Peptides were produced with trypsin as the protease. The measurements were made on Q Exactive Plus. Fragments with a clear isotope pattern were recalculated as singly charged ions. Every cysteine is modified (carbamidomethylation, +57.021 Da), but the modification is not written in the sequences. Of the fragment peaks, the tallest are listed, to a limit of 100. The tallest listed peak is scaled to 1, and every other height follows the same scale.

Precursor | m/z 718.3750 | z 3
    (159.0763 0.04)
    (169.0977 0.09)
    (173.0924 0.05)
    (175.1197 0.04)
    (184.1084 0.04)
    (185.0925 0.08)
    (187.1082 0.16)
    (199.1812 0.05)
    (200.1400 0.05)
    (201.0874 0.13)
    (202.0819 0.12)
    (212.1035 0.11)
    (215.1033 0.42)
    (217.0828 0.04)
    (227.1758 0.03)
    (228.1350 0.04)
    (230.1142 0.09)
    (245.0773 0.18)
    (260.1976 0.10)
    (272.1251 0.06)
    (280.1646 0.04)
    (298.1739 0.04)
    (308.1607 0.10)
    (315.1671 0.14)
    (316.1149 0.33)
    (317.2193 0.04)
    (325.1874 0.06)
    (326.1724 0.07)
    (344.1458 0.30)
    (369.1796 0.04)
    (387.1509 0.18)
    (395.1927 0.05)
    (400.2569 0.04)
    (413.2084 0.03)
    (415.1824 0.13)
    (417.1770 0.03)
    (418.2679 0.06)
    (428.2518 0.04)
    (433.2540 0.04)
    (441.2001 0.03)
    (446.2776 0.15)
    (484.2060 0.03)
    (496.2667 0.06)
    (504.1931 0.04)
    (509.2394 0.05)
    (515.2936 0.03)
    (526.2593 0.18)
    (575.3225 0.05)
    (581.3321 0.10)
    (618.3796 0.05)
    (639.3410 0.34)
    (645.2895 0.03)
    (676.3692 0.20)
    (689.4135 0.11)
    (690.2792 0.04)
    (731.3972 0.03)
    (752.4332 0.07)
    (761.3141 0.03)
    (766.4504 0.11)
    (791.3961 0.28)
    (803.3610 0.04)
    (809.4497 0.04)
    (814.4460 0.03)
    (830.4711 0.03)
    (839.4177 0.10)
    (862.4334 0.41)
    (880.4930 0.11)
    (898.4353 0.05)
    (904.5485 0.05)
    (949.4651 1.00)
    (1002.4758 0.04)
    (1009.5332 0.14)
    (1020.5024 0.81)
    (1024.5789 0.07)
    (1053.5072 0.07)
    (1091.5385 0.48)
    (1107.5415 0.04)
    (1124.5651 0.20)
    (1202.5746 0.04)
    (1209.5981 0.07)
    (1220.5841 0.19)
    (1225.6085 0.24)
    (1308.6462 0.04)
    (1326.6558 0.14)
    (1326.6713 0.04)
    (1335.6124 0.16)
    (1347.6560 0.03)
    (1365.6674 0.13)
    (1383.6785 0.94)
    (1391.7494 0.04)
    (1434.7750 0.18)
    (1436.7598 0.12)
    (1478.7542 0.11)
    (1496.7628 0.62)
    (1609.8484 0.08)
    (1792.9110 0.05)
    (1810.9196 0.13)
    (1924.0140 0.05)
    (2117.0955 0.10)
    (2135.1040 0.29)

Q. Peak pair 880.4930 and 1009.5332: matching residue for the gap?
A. The difference is 129.0402, which corresponds to glutamate (E), residue mass 129.0426.

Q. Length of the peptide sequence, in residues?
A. 20 residues long.

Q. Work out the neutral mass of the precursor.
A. 2152.103 Da, found by subtracting 1.00728 from the m/z and multiplying the difference by 3.

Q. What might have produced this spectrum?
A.
1) QTISNIIGTTDENGKYTGLK - 99%

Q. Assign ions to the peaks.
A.
212.1035  b2-H2O
230.1142  b2
260.1976  y2
315.1671  int ISN
317.2193  y3
325.1874  b3-H2O
326.1724  b3-NH3
400.2569  y4-H2O
413.2084  b4-NH3
418.2679  y4
428.2518  int ISNI
496.2667  y9-H2O++
526.2593  b5-H2O
581.3321  y5
752.4332  b7-H2O
766.4504  y7
809.4497  b8-H2O
880.4930  y8
1009.5332  y9
1107.5415  y10-NH3
1124.5651  y10
1225.6085  y11
1308.6462  y12-H2O
1326.6558  y12
1365.6674  y13-H2O
1383.6785  y13
1478.7542  y14-H2O
1496.7628  y14
1609.8484  y15
1792.9110  y17-H2O
1810.9196  y17
1924.0140  y18

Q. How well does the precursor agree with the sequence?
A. Error +0.9 ppm vs. calculated m/z 718.3743.

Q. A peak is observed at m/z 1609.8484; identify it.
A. Peak m/z 1609.8484 -> y15: the last 15 residues (IIGTTDENGKYTGLK), charge 1+.